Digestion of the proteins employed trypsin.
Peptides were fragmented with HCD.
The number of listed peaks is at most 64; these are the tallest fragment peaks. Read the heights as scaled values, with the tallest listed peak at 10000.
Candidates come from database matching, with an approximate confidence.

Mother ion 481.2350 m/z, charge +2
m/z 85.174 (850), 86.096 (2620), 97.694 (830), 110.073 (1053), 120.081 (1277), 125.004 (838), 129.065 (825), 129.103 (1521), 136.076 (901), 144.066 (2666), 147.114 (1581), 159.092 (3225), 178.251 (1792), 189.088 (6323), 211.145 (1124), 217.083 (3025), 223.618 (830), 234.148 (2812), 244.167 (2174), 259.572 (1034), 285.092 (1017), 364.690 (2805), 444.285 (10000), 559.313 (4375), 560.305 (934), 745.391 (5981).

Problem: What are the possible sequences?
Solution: DTWDPISK
How sure: 99%

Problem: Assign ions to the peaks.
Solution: {"y4": 444.29, "a2": 189.09, "y6": 745.39, "y5": 559.31, "imm(W)": 159.09, "b2": 217.08, "y2": 234.15, "y6-17^2": 364.69, "imm(L/I)": 86.10, "y1": 147.11, "y1-18": 129.10, "internal PI": 211.15}